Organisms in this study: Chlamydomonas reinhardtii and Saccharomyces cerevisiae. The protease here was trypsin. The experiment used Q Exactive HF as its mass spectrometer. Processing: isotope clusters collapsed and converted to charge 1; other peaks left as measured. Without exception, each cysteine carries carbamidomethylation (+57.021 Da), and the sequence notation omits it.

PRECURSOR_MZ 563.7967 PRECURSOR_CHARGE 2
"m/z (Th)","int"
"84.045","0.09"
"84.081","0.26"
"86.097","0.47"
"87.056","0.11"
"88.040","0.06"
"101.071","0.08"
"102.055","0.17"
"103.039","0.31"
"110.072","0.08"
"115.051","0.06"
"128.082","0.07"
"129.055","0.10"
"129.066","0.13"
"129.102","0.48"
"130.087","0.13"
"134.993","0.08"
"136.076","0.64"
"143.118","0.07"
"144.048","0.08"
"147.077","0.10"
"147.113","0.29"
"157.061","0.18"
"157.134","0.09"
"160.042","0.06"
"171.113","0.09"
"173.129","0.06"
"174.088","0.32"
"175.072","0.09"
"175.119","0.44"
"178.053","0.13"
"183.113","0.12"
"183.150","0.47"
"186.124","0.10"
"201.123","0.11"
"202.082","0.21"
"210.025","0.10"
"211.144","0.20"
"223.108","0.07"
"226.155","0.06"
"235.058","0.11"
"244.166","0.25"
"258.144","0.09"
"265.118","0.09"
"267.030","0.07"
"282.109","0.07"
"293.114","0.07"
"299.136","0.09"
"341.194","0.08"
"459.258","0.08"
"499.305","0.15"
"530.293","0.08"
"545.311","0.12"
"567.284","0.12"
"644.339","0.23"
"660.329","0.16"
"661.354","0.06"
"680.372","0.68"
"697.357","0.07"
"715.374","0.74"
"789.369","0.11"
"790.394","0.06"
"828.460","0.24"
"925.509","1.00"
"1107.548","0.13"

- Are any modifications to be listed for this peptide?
  No, nothing to report.

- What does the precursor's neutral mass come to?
  Evaluating 2 × (m/z − 1.00728) gives 1125.579 Da.

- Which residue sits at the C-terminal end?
  It is lysine (K).

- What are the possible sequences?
  NSPIANAAGSPK
Chance of being right: 99%
Other possibilities: n/a

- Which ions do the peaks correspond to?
  147.113: y1
244.166: y2
459.258: y5
530.293: y6
644.339: y7
715.374: y8
828.460: y9
925.509: y10
202.082: b2
299.136: b3
129.102: y1-H2O
130.087: y1-NH3
226.155: y2-H2O
697.357: y8-H2O
282.109: b3-NH3
87.056: a1
174.088: a2
84.081: imm K-NH3
86.097: imm L/I

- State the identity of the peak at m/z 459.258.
  m/z: 459.258 | Ion: y5 | Description: the last 5 residues (AGSPK), charge 1+

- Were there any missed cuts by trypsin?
  It has none.

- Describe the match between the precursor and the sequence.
  The mass error is +0.9 ppm, as the calculated m/z is 563.7962.

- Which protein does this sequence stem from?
  SEH-associated protein 4 (SEA4, P38164, Saccharomyces cerevisiae), residues 618 to 629.